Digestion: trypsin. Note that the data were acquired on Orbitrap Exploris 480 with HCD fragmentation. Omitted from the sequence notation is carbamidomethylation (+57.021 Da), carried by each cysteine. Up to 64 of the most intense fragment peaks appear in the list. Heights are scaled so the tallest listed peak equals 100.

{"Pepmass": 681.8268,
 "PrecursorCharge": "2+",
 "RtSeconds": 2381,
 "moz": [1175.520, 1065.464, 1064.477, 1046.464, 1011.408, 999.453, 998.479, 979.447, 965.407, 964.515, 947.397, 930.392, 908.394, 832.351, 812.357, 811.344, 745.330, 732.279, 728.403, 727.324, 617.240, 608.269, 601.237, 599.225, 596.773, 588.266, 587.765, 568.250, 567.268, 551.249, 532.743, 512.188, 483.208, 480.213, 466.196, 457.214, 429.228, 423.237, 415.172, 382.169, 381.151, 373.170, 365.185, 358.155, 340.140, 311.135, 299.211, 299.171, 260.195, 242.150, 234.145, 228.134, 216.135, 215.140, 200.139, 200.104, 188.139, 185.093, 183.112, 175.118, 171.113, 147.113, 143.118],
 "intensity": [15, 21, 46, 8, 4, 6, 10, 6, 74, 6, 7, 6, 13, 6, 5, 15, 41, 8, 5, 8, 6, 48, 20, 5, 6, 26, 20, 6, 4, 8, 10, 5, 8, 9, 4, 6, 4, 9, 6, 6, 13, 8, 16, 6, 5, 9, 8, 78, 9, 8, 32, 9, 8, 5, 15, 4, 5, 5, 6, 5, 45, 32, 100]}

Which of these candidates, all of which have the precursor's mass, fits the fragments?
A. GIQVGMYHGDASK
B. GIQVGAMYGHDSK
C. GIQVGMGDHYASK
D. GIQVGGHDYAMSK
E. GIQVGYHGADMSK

GIQVGYHGADMSK, listed as E.

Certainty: very strong
Ion assignments: {"143.118": "a2", "299.171": "b3", "965.407": "y9", "608.269": "y6", "1064.477": "y10", "171.113": "b2", "745.330": "y7", "147.113": "y1", "234.145": "y2", "588.266": "y11-17^2", "587.765": "y11-18^2", "365.185": "y3", "200.139": "internal QV-28", "1175.520": "y11-17", "381.151": "internal HGAD", "908.394": "y8", "998.479": "b10", "532.743": "y10^2", "228.134": "internal QV", "480.213": "y4", "216.135": "y2-18", "373.170": "y7^2", "727.324": "y7-18", "551.249": "y5", "1046.464": "y10-18", "483.208": "y9^2", "242.150": "internal IQ", "947.397": "y9-18", "415.172": "internal GYHG", "596.773": "y11^2"}